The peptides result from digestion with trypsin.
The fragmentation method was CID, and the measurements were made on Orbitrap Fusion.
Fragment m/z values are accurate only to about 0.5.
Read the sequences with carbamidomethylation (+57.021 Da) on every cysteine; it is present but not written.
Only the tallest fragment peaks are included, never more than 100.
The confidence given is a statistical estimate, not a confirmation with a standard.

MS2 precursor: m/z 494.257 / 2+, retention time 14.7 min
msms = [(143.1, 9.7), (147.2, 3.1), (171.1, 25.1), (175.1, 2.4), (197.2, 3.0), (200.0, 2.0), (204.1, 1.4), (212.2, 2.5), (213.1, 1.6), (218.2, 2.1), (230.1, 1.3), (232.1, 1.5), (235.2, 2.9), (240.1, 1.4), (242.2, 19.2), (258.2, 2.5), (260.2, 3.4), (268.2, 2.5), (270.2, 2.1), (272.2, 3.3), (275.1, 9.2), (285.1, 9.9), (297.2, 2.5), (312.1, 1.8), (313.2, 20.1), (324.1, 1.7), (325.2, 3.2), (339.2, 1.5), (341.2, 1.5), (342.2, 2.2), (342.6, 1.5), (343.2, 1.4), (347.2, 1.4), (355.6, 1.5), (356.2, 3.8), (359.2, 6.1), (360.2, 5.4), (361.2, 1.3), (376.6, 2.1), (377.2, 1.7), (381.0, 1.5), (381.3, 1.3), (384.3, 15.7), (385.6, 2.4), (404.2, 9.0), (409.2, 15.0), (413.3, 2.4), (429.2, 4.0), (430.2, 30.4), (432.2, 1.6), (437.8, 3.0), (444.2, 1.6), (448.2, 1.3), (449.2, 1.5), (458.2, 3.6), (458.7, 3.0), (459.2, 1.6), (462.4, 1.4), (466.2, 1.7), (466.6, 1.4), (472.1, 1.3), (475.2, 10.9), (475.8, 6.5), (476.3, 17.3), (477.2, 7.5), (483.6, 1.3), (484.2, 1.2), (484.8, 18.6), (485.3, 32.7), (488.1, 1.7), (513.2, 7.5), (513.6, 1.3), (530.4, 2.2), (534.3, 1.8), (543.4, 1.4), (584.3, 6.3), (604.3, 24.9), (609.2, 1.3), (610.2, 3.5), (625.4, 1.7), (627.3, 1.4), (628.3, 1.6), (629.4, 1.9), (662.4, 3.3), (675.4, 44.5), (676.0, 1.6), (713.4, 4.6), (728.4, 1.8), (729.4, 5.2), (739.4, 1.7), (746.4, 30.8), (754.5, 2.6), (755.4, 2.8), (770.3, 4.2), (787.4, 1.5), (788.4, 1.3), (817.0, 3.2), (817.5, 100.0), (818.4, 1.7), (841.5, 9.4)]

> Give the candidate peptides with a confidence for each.
AVAAAEAEGAK - 99%

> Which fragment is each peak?
a(2) 143.1 | y(1) 147.2 | b(2) 171.1 | y(2) 218.2 | b(3) 242.2 | y(3)-NH3 258.2 | y(3) 275.1 | a(4) 285.1 | b(4) 313.2 | b(5) 384.3 | y(4) 404.2 | y(9)^2+ 409.2 | y(5) 475.2 | precursor-H2O^2+ 485.3 | b(7) 584.3 | y(6) 604.3 | y(7) 675.4 | b(8) 713.4 | y(8)-NH3 729.4 | y(8) 746.4 | b(9) 770.3 | y(9) 817.5 | y(9) 13C 818.4 | b(10) 841.5

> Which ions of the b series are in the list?
b2, b3, b4, b5, b7, b8, b9 and b10.

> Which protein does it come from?
Aminotransferase class I/classII large domain-containing protein (AB1Y20_003887, A0AB34J8B1), residues 450 to 460.

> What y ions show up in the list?
y1, y2, y3, y4, y5, y6, y7, y8 and y9.